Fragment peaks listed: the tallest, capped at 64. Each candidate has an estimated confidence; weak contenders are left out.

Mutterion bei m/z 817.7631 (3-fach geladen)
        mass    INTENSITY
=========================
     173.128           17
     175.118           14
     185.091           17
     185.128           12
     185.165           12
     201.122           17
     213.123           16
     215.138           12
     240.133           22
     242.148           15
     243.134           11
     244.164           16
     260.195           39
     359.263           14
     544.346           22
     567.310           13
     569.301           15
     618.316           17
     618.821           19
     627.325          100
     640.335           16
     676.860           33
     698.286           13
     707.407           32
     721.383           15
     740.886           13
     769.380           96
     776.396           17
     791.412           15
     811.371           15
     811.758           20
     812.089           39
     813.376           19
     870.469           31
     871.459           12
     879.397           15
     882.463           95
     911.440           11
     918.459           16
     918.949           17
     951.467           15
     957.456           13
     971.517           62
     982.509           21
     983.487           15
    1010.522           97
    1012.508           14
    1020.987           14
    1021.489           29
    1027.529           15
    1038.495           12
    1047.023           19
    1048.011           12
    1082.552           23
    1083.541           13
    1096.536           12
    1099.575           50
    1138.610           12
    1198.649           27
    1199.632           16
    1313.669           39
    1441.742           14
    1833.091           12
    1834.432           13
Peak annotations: [(260.195, "y2 +LK"), (359.263, "y3 +V"), (244.164, "y4^2+ +Q"), (544.346, "y5 +G"), (707.407, "y6 +Y"), (870.469, "y7 +Y"), (971.517, "y8 +T"), (1099.575, "y9 +Q"), (1198.649, "y10 +V"), (1313.669, "y11 +D"), (721.383, "y12^2+ +K"), (185.091, "b2 +[+42.0106]-AA"), (569.301, "b5 +LRD"), (640.335, "b6 +A"), (769.380, "b7 +E"), (882.463, "b8 +I"), (1010.522, "b9 +Q"), (1138.610, "b10 +K"), (627.325, "b11^2+ +D"), (676.860, "b12^2+ +V"), (740.886, "b13^2+ +Q"), (791.412, "b14^2+ +T"), (1047.023, "b18^2+"), (1096.536, "b19^2+ +V"), (1082.552, "y9-17"), (618.316, "b11-18^2+"), (1038.495, "b18-17^2+"), (811.758, "precursor-18^3+"), (812.089, "precursor-17^3+"), (185.128, "AL internal"), (215.138, "EI-28 internal"), (242.148, "IQ internal"), (243.134, "EI internal"), (618.821, "b11-18^2+ isotope")]
Interpretation: [+42.0106]-AALRDAEIQKDVQTYYGQVLK
Conf.: 0.99
Mods: acetylation on the N-terminus | Chemical formula: C109H175N29O35 | Backbone bonds with an ion: 16 of 20 | Species: Homo sapiens | Measured neutral mass: 2450.267 Da | Order not fixed by the main ion series: A1-A2, L3-D5, L20-K21

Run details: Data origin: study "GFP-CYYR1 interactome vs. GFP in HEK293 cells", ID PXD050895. Sample organism: Homo sapiens. Proteolysis: trypsin. The instrument in this experiment was Q Exactive HF-X; ions were fragmented by HCD.